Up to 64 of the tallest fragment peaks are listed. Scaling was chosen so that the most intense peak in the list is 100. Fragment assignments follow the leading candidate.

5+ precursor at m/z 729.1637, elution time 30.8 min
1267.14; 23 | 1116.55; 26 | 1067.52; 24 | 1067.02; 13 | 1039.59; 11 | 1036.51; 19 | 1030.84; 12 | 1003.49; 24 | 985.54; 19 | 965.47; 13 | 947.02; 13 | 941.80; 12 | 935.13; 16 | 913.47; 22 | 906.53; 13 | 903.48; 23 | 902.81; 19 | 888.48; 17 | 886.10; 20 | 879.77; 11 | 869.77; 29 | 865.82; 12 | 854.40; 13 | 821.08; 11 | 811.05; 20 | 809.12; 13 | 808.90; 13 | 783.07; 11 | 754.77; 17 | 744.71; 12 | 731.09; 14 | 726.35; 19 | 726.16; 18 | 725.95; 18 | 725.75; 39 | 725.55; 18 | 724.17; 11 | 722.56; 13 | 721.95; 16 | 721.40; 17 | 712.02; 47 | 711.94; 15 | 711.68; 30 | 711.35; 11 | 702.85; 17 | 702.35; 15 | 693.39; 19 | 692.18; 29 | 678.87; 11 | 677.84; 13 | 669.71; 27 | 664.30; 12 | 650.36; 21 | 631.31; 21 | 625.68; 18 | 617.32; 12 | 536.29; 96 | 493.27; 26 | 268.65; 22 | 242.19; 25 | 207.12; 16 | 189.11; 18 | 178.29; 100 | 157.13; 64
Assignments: {"536.29": "y4", "712.02": "b18^3 isotope", "711.68": "b18^3", "1116.55": "b19^2", "1067.52": "b18^2 isotope", "268.65": "y4^2", "1036.51": "y9", "702.85": "b11^2", "1067.02": "b18^2", "965.47": "b16-H2O^2", "744.71": "b19^3"}
Match: SLKFETERHEFPNFQGNAVINFTDANVPYTR [0.60]

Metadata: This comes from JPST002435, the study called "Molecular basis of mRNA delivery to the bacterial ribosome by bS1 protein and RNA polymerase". The sample was obtained from Escherichia coli. Enzyme used for proteolysis: trypsin. Run on Orbitrap Fusion Lumos, fragmented with HCD.